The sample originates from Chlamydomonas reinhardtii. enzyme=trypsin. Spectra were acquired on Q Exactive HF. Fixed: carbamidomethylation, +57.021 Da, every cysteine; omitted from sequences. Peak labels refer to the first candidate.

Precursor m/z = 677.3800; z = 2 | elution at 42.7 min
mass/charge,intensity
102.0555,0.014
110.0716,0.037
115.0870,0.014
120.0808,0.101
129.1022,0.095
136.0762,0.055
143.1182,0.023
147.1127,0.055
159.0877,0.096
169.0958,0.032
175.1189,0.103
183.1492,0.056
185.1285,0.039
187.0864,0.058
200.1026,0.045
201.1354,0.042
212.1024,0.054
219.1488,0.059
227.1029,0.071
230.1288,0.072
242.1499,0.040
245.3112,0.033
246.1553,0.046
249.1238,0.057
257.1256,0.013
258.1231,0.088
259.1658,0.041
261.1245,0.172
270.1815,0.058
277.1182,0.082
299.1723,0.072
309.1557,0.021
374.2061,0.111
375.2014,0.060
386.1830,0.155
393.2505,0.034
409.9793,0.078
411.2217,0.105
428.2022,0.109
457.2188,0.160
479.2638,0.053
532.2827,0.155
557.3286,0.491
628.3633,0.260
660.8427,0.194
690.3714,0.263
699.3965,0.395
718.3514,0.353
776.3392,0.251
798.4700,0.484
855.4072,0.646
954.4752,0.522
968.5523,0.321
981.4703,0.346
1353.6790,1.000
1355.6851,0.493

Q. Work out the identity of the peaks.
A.
  147.1127 y1
  557.3286 y5
  628.3633 y6
  699.3965 y7
  798.4700 y8
  258.1231 b2
  386.1830 b3
  457.2188 b4
  129.1022 y1-H2O
  230.1288 a2
  242.1499 int. VAA
  270.1815 int. AVV
  299.1723 int. QAV
  411.2217 int. APEI
  102.0555 immonium E

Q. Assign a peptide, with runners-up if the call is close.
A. AWQAVVAAPEIAK
Match confidence: high

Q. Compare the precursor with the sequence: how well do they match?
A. Theoretical m/z = 677.3799, thus error = +0.2 ppm.

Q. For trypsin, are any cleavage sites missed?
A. Missed sites: 0.